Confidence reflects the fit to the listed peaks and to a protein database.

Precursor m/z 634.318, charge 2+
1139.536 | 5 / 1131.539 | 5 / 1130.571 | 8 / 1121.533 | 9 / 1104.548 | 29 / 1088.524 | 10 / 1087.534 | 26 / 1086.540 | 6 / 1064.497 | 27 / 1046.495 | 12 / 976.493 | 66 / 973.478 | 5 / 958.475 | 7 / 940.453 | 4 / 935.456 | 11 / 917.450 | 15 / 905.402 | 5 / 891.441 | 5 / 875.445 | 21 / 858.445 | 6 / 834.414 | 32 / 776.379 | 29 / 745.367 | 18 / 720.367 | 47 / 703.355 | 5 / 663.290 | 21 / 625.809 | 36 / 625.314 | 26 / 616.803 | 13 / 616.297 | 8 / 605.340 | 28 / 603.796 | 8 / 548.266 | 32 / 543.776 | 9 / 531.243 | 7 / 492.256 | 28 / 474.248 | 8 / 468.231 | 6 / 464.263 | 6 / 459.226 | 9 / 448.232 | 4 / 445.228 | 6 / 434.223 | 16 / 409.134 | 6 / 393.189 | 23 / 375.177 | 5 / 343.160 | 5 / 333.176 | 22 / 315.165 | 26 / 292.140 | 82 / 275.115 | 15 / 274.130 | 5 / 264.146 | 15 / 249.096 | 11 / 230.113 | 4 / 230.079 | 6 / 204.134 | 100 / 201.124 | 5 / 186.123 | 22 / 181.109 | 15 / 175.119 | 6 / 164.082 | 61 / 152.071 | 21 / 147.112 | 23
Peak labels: y1 at 147.112 | b1 at 164.082 | y2-H2O at 186.123 | int. TV at 201.124 | y2 at 204.134 | int. DN at 230.079 | int. QT at 230.113 | a2 at 264.146 | b2-H2O at 274.130 | b2-NH3 at 275.115 | b2 at 292.140 | y3-H2O at 315.165 | y3 at 333.176 | int. LDN at 343.160 | b3-H2O at 375.177 | b3 at 393.189 | y4 at 434.223 | b8-H2O²⁺ at 459.226 | a4 at 464.263 | b8²⁺ at 468.231 | b4-H2O at 474.248 | b4 at 492.256 | y5-NH3 at 531.243 | y10-H2O²⁺ at 543.776 | y5 at 548.266 | b5 at 605.340 | parent-H2O²⁺ at 625.314 | parent-NH3²⁺ at 625.809 | y6 at 663.290 | b6 at 720.367 | y7 at 776.379 | b7 at 834.414 | y8 at 875.445 | b8-H2O at 917.450 | b8 at 935.456 | y9-H2O at 958.475 | y9 at 976.493 | b9-H2O at 1046.495 | b9 at 1064.497 | y10-H2O at 1086.540 | y10-NH3 at 1087.534 | y10 at 1104.548
Top candidate: [Delta:H(2)C(2)]-HQTVLDNTEGK
Est. probability: 70%
Lower-ranked matches: none in contention
Measured neutral mass: 1266.621 Da

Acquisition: This sample is of Mus musculus origin. The sample: genotype: wild type; material: platelet releasate; treatment: thrombin 0.5 U/ml; time: 5 min; sex: male. Protease for the digest: trypsin. Mass spectrometer Q Exactive HF, fragmentation HCD.